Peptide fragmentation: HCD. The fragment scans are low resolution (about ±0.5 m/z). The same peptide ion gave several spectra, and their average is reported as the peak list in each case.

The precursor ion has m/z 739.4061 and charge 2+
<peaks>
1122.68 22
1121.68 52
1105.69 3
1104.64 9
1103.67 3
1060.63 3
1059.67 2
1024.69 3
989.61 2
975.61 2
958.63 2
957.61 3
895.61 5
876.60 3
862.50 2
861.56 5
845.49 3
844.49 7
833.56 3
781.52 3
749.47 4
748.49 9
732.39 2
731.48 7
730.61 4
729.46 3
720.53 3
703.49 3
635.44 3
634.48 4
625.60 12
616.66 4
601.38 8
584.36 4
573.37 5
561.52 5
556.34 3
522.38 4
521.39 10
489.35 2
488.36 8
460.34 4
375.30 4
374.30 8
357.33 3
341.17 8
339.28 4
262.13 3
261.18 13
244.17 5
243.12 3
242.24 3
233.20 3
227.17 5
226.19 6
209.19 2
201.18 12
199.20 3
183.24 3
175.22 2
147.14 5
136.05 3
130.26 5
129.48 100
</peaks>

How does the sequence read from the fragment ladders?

Precursor neutral mass is 1476.798 Da (m/z 739.4061, charge state 2+).

y series, read from the C-terminus, starting from water plus a proton (19.018):
y1 147.14: +128.12 = K/Q
y2 261.18: +114.04 = N
y3 374.30: +113.12 = L/I
y4 521.39: +147.09 = F
y5 634.48: +113.09 = L/I
y6 781.52: +147.04 = F
y7 895.61: +114.09 = N
y8 1024.69: +129.08 = E
y9 1121.68: +96.99 = P
Whole peptide (MH+) minus the last y ion: 356.12 = a stretch that the mass alone does not identify

b ions in order from the N-terminus, measured from a proton (1.007):
b(n) 844.49: +843.48 = a stretch that the mass alone does not identify
b(n) 957.61: +113.12 = L/I
b(n) 1104.64: +147.03 = F
What remains between the final b ion and the whole peptide (MH+, less water)? 355.15 = a stretch that the mass alone does not identify

Reading, N- to C-terminus: <356.12>PENFLFLN(K/Q) (unresolved stretches are given as masses). I and L are not distinguished.

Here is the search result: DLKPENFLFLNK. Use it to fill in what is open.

The gap of 356.12 is DLK, calculated 356.206.
Peptide mass: 1476.798 Da (calculated).

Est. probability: 0.99
Marked peaks: 147.14: y1, 201.18: a2, 244.17: y2-NH3, 261.18: y2, 339.28: b3-H2O, 374.30: y3, 521.39: y4, 522.38: y4 isotope, 625.60: y10^2, 634.48: y5, 781.52: y6, 844.49: b7, 845.49: b7 isotope, 895.61: y7, 957.61: b8, 1024.69: y8, 1103.67: y9-H2O, 1104.64: b9, 1105.69: b9 isotope, 1121.68: y9, 1122.68: y9 isotope